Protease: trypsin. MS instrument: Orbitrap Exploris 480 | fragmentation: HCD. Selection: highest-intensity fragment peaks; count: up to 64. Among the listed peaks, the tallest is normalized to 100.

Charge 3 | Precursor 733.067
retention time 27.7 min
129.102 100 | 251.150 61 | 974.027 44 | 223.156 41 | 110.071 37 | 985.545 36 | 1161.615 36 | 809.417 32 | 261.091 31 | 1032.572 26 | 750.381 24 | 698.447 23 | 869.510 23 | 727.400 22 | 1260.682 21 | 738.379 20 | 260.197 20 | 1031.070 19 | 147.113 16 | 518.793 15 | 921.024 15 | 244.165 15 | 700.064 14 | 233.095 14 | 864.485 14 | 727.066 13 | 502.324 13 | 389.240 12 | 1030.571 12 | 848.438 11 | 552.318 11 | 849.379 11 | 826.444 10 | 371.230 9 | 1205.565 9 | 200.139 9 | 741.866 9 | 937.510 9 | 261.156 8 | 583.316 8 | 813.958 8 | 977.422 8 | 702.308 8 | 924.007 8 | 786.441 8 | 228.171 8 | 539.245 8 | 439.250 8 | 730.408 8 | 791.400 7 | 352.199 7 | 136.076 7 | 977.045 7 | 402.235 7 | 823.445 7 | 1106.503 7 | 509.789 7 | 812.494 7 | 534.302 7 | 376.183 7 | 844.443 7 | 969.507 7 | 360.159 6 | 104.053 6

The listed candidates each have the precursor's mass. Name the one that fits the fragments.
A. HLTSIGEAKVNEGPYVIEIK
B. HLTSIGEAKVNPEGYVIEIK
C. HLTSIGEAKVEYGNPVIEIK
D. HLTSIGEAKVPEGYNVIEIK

C, that is, HLTSIGEAKVEYGNPVIEIK.

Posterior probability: 99%
Identified fragments:
* 147.113 = y1
* 260.197 = y2
* 389.240 = y3
* 502.324 = y4
* 698.447 = y6
* 812.494 = y7
* 869.510 = y8
* 1032.572 = y9
* 1161.615 = y10
* 1260.682 = y11
* 730.408 = y13++
* 823.445 = y15++
* 974.027 = y18++
* 1030.571 = y19++
* 251.150 = b2
* 352.199 = b3
* 552.318 = b5
* 738.379 = b7
* 809.417 = b8
* 937.510 = b9
* 518.793 = b10++
* 583.316 = b11++
* 750.381 = b14++
* 848.438 = b16++
* 969.507 = b18++
* 129.102 = y1-H2O
* 371.230 = y3-H2O
* 534.302 = b5-H2O
* 791.400 = b8-H2O
* 509.789 = b10-H2O++
* 741.866 = b14-NH3++
* 223.156 = a2
* 727.066 = prec-H2O+++
* 727.400 = prec-NH3+++
* 200.139 = int(AK)
* 228.171 = int(KV)
* 110.071 = Imm-H
* 136.076 = Imm-Y
* 1031.070 = y19++ M+1
Probable second peptide in the scan: MEVQQFYYDNK (2+), giving b2 261.091, y2 261.156, b3 360.159, y3 376.183, y4 539.245, y5 702.308, y6 849.379